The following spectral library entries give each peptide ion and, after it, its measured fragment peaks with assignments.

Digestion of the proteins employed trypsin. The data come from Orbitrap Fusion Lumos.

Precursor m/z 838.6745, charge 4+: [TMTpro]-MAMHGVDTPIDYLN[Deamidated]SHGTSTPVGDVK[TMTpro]
110.0711 216 imm H
207.1670 46
210.6248 40
226.8095 88
226.8244 999
274.1859 42
303.0629 47
326.1705 101 internal-PID
387.6992 56
388.1978 329 b4 2+
397.3812 48
416.7090 550 b5 2+
451.3197 296 y1
452.2459 100
459.7837 63 y6 2+
461.2365 56
466.2434 178 b6 2+
477.0084 65
507.2905 162 b2
523.7570 538 b7 2+
550.3892 231 y2
560.2823 100
565.2765 231 b8-H2O 2+
574.2795 138 b8 2+
638.3300 463 b3
668.2589 52
679.3480 51 b10 2+
722.4348 308 y4
736.8610 157 b11 2+
737.3610 189 b11 2+ M+1
743.6860 54
744.9023 64 y12 2+
745.3442 51
757.3911 57
774.9020 43
775.3936 70 b4
806.0457 48
818.3937 65 b12 2+
833.0922 135
918.5552 403 y6
931.4840 49 b6
940.4826 51 y15 2+
997.9965 75 y16 2+
1046.5155 84 b7
1103.0730 100 y18 2+
1106.6396 82 y8
1121.6005 63
1169.0654 55
1177.0717 261
1180.0848 61
1180.5892 113
1264.6978 47 y10
1358.5637 53
1897.7905 48
2352.2710 53
2947.7334 71
2978.9685 79
2981.4033 220
3046.3369 51
Estimated probability: 95%

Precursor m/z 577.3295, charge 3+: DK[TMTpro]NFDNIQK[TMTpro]
120.0804 164 imm F
221.0843 139
226.8148 376
226.8307 205
233.1799 61
239.0942 302
262.1182 47
281.1866 54
281.6789 50 y2-NH3 2+
285.0087 284
299.0605 314
305.2132 193 intact tag
323.2251 41
331.6926 52 b3 2+
344.9753 65
355.0690 999
373.0792 69
377.1435 62 internal-NFD
388.2866 148
396.7193 37
400.9839 43
415.0363 87
418.9953 112
441.7665 54
451.3191 436 y1
461.3073 42
462.7401 59 b5 2+
468.2773 67
476.9200 42
548.3351 335 b2
561.3663 62 y2-H2O
562.3508 261 y2-NH3
575.3408 39
579.3769 545 y2
662.3778 326 b3
677.3787 166
692.4613 44 y3
693.4604 47
748.4174 85
784.9229 43
787.9392 100
809.4478 83 b4
907.4496 52 b5-NH3
924.4724 103 b5
967.8628 35
992.5095 62
993.0897 43
993.4980 100
994.0950 63
1038.5215 69 b6
1156.2139 57
Estimated probability: 99%

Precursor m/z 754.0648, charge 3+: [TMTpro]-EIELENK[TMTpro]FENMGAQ
147.0758 526 y1
201.0870 128 y2-NH3
218.1131 158 y2
226.8186 999
243.4455 103
254.0167 85
255.4071 91
263.6396 84
275.1338 134 y3
277.1154 108
303.1123 92 internal-NMG
305.2142 142 intact tag
388.2875 407
434.2561 286 b1
451.2303 196
451.3173 152
477.1378 160
488.9562 293
503.7618 80
547.3412 420 b2
658.3728 109 b3-H2O
676.3834 819 b3
718.9301 168
723.9219 156 b7-H2O 2+
732.9276 519 b7 2+
733.4344 634 b7 2+ M+1
745.5377 169
789.4691 331 b4
792.4619 143
792.9734 126
806.4658 285 b8 2+
870.9827 392 b9 2+
918.5114 256 b5
928.0084 269 b10 2+
928.5098 340 b10 2+ M+1
980.0298 129
1022.0417 141 b12 2+
1049.5757 147
1309.7162 137
1404.7429 117
1731.8367 97
1860.3115 106
1949.0972 106
Estimated probability: 99%

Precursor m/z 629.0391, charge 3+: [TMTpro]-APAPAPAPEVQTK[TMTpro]
199.1080 112
216.0984 198
226.8125 570
226.8286 999
227.1027 258
230.0776 103
233.1804 97
239.0950 78
261.6813 74
274.1028 115
305.2147 132 intact tag
321.2004 77
326.1710 110 internal-PEV
329.2895 74
331.1254 80
339.2107 87
340.7184 101 y3 2+
357.0656 76
358.7163 93
376.2509 546 b1
416.2303 76
426.1991 73
434.2576 84
444.7411 101
449.7399 73
451.3194 932 y1
477.2977 154
503.2975 91 y6 2+
522.3569 883
544.3411 424 b3
548.3680 98
552.3677 241 y2
553.8052 74
558.3561 80
576.3663 486
596.7960 69
633.3854 125
651.3984 525
663.3969 84 y3-NH3
677.4155 284
680.4257 259 y3
684.4399 110 a5
712.4314 581 b5
733.4246 70
734.4334 130
745.3865 104
762.4304 212
779.4875 126 y4
849.4657 321
866.4894 238
880.5216 132 b7
905.4802 90
906.4841 975
987.4974 87
991.5719 126
1003.4465 86
1005.5823 115 y6
1019.5698 214
1090.4772 131
1095.5487 102
1097.5427 112
1106.6075 101 b9
1167.6986 72
1288.5183 77
Estimated probability: 99%

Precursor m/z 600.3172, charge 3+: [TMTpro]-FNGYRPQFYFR
175.1184 244 y1
226.1181 67 internal-PQ
226.8094 19
226.8248 186
233.1796 30
263.1510 42
283.1421 28
305.1604 87 y2-NH3
305.2132 41 intact tag
322.1856 45 y2
360.1657 32
371.1975 34
373.1850 45 internal-PQF
424.2867 24 a1
429.2156 39 y6 2+
451.3182 50
452.2833 72 b1
468.2203 21 y3-NH3
471.7568 50 b5 2+
485.2471 41 y3
495.2902 31
498.7531 47 y7-NH3 2+
536.2488 27 internal-PQFY
551.8335 79
566.3229 38 b2
570.3159 29
579.3057 37
584.3110 74 b7 2+
588.4003 25
606.2620 46
623.3461 132 b3
632.3181 67 y4
643.8518 110
657.8506 80 b8 2+
665.8158 39 y10-NH3 2+
674.3289 48 y10 2+
725.3821 101
728.4409 29
739.3788 87 b9 2+
758.4110 34 a4
760.3766 41 y5
783.8788 47
786.4026 35 b4
798.9024 34
810.8887 197
819.4006 999
821.9119 195
822.4095 245
857.4271 516 y6
925.4824 41 b5-NH3
996.5023 65 y7-NH3
1038.5787 50
1126.5553 23
1159.5544 45 y8-NH3
1173.5715 21
1216.5875 112 y9-NH3
1287.6191 30
1288.6202 50
1316.6169 28
1330.6288 129 y10-NH3
1435.6863 59
1463.6721 33
1464.6732 33
1481.6937 26
Estimated probability: 99%